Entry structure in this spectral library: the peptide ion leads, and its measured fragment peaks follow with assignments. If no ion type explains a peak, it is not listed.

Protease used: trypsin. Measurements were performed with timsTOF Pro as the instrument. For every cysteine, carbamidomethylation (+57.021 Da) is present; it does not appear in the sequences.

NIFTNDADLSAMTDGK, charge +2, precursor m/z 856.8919
228.130 = 7 (b2)
319.158 = 19 (y3)
375.200 = 17 (b3)
420.205 = 29 (y4)
476.250 = 18 (b4)
478.190 = 15 (FTND internal)
551.245 = 25 (y5)
622.284 = 36 (y6)
705.318 = 9 (b6)
709.315 = 62 (y7)
805.370 = 6 (y8-NH3)
822.400 = 35 (y8)
847.890 = 6 (parent-H2O++)
891.382 = 7 (b8)
937.426 = 47 (y9)
1008.461 = 44 (y10)
1123.492 = 37 (y11)
1144.524 = 7 (b11-H2O)
1237.531 = 47 (y12)
1338.581 = 31 (y13)
1467.632 = 47 (y14-H2O)
1485.645 = 100 (y14)
Conf.: firm

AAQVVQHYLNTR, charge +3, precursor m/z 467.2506
365.190 = 9 (VQH internal)
373.178 = 16 (y3-NH3)
390.207 = 8 (y3)
457.233 = 8 (y7-H2O++)
457.729 = 27 (y7-NH3++)
503.290 = 26 (y4)
515.768 = 19 (y8++)
620.822 = 25 (y10-NH3++)
666.351 = 100 (y5)
803.408 = 59 (y6)
1030.540 = 14 (y8)
Conf.: firm

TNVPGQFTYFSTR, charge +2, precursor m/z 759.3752
216.095 = 1 (b2)
315.163 = 4 (b3)
363.198 = 1 (y3)
430.205 = 2 (PGQF internal)
510.264 = 3 (y4)
516.248 = 2 (y8-H2O++)
580.273 = 1 (b6-NH3)
593.283 = 5 (y10-H2O++)
597.294 = 1 (b6)
673.327 = 7 (y5)
774.371 = 12 (y6)
921.440 = 12 (y7)
1049.497 = 2 (y8)
1106.519 = 10 (y9)
1186.557 = 1 (y10-NH3)
1203.573 = 100 (y10)
1302.649 = 1 (y11)
Conf.: firm

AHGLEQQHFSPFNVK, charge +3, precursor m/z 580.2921
266.121 = 25 (b3)
359.168 = 49 (PFN internal)
360.225 = 18 (y3)
446.201 = 27 (SPFN internal)
458.234 = 19 (PFNV internal)
556.611 = 20 (y14+++)
568.264 = 57 (b10++)
587.315 = 22 (y5-NH3)
604.342 = 100 (y5)
636.307 = 51 (b6)
691.375 = 48 (y6)
764.365 = 49 (b7)
838.438 = 37 (y7)
873.428 = 64 (a8)
901.425 = 57 (b8)
975.495 = 30 (y8)
1231.603 = 19 (y10)
Conf.: firm

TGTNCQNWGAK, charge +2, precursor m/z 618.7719
275.166 = 9 (y3)
357.138 = 13 (b4-NH3)
374.163 = 12 (b4)
403.137 = 23 (NCQ internal)
461.247 = 43 (y4)
516.185 = 22 (b5-H2O)
575.289 = 83 (y5)
703.348 = 100 (y6)
759.282 = 23 (b7-NH3)
863.384 = 90 (y7)
977.430 = 81 (y8)
1078.478 = 23 (y9)
1118.461 = 10 (y10-NH3)
Conf.: firm